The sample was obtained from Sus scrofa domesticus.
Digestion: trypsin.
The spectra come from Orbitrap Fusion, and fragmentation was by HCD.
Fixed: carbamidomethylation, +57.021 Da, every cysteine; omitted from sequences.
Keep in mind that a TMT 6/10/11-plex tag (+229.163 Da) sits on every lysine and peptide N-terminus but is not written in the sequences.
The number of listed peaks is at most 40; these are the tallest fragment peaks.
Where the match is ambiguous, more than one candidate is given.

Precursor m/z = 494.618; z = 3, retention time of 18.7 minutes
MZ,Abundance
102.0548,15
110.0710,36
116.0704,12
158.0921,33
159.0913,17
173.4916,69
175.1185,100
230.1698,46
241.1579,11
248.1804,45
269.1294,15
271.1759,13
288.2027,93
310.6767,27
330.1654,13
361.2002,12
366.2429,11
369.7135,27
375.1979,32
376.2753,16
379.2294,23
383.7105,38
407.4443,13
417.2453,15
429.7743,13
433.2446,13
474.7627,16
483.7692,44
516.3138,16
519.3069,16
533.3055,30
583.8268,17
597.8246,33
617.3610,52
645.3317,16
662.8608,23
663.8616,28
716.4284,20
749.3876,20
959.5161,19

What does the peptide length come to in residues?
Residues: 10.

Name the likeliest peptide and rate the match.
HRNEVTVELR - 99%

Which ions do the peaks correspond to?
  102.0548 E immonium
  110.0710 H immonium
  158.0921 y1-NH3+
  175.1185 y1+
  230.1698 intact tag
  271.1759 y2-NH3+
  288.2027 y2+
  310.6767 b3-NH3++
  330.1654 internal EVT
  375.1979 b4-NH3++
  383.7105 b4++
  417.2453 y3+
  433.2446 b5++
  474.7627 b6-H2O++
  483.7692 b6++
  516.3138 y4+
  533.3055 b7++
  597.8246 b8++
  617.3610 y5+
  716.4284 y6+
  749.3876 b4-NH3+
  959.5161 y8+

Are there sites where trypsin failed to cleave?
1, on the C-terminal side of R2.

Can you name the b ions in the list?
b4, b5, b6, b7 and b8.